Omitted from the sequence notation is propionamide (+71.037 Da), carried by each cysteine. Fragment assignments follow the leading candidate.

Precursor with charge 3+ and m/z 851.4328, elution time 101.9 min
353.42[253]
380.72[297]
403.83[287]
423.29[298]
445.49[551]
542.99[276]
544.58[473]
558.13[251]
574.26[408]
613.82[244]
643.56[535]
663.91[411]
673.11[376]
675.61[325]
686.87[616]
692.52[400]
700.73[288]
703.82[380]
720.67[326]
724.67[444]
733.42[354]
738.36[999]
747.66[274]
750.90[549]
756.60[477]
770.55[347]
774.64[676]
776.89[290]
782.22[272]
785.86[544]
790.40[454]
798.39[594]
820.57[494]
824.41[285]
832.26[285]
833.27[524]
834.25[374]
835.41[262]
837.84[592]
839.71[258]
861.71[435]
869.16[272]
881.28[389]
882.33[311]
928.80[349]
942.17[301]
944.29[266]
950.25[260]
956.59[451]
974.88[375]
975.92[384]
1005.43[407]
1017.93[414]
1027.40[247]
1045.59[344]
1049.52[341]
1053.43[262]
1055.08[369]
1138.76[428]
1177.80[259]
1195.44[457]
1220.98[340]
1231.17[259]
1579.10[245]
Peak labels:
445.49 → y4
544.58 → y5
643.56 → y6
774.64 → y7
861.71 → y8
974.88 → y9
944.29 → y17^2
733.42 → b13^2
1005.43 → b18^2
756.60 → y7-18 or y20^3
Candidate: ITAQDHQPTPDSCIISMVVGQLK
Assignment confidence: 0.85
Chemical formula: C109H182N30O36S2
Calculated monoisotopic mass: 2551.2774 Da
Intensity explained: 19%
Bond coverage: 8 of 22
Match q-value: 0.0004
Measured neutral mass: 2551.277 Da
Order not fixed by the main ion series: I1-H6, Q7-C13, G20-K23

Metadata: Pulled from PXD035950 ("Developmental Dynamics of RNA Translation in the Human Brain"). Organism of origin: Homo sapiens. Conditions of this sample: material: neurons. Digestion: trypsin. Peptides were fragmented with CID and the spectra were recorded on LTQ Orbitrap Velos. MS2 resolution: low (0.5 m/z tolerance).